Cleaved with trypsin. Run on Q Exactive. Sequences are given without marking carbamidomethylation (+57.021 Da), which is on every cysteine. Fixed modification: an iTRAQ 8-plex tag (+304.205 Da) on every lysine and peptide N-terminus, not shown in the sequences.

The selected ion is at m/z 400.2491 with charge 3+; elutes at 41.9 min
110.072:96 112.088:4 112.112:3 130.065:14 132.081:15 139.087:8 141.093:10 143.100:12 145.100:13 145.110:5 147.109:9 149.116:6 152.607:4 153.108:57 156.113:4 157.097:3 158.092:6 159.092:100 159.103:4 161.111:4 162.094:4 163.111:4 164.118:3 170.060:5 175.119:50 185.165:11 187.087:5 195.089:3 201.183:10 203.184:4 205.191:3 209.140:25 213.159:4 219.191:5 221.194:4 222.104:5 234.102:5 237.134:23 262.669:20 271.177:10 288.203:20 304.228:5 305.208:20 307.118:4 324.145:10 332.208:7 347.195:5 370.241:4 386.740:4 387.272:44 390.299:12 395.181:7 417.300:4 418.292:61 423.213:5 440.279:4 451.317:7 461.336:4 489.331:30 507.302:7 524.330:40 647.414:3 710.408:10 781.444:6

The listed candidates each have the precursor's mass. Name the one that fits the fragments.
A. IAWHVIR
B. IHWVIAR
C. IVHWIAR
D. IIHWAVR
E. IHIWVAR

A. Matched ions (b and y): 9 for A, 3 for B, 3 for C, 3 for D and 3 for E.

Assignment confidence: firm, 99%
Marked peaks:
- 175.119: y1+
- 288.203: y2+
- 387.272: y3+
- 524.330: y4+
- 262.669: y4++
- 710.408: y5+
- 781.444: y6+
- 418.292: b1+
- 489.331: b2+
- 158.092: y1-NH3+
- 271.177: y2-NH3+
- 370.241: y3-NH3+
- 507.302: y4-NH3+
- 347.195: y5-NH3++
- 390.299: a1+
- 461.336: a2+
- 647.414: a3+
- 185.165: internal-VI-CO
- 209.140: internal-HV-CO
- 213.159: internal-VI
- 237.134: internal-HV
- 324.145: internal-WH
- 395.181: internal-AWH
- 423.213: internal-WHV
- 110.072: immonium H
- 112.088: immonium R-NH3
- 159.092: immonium W